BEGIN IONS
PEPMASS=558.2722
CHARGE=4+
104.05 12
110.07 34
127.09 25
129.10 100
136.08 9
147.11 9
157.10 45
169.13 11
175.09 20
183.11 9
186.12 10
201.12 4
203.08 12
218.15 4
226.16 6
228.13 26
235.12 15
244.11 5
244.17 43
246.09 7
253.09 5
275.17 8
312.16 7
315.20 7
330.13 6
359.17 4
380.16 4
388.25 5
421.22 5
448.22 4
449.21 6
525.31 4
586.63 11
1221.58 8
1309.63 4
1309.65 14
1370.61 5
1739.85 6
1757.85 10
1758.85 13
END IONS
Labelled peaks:
y2 218.15
y3 275.17
y4 388.25
y5 525.31
y13 1309.65
y17 1757.85
y17+++ 586.63
b2 157.10
b3 228.13
b4 359.17
y2-NH3 201.12
y17-H2O 1739.85
a2 129.10
internal-AM-CO 175.09
internal-GK 186.12
internal-AM 203.08
internal-HP 235.12
internal-MN 246.09
internal-DH 253.09
internal-PVD 312.16
internal-PVDH 449.21
imm. M 104.05
imm. H 110.07
y17 13C 1758.85
Sequences that fit:
1. GVAMNPVDHPHGGGNHQHIGKA, 90%
Molecular formula: C94H144N34O28S
Monoisotopic mass: 2229.0610 Da
Matched intensity: 71%
Cleavages seen: 9 of 21
Protein match: Ribosomal 60S subunit protein L2B (DASC09_063810, A0AAV5QVW7)
Residues: 201-222
Order taken from the database: G1-V2, P6-H9, P10-Q17, K21-A22

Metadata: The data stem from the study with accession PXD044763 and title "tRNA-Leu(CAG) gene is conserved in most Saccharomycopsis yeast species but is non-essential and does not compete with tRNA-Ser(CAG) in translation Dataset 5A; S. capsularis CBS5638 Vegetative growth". The analysed material came from Saccharomycopsis capsularis. Cells scraped from YPD agar; Preomics iST lysis, LysC/trypsin digestion, with or without iST column fractionation; C18 nanoLC (60 or 180 min gradient) on Q Exactive, data-dependent top-12 HCD. Sample conditions: strain: CBS5638; material: cells; time: 3 days (vegetative growth); medium: YPD agar. Digest: trypsin. The measurements were made on Q Exactive. The peak lists were processed by MaxQuant, which moves fragments of known charge to their 1+ m/z.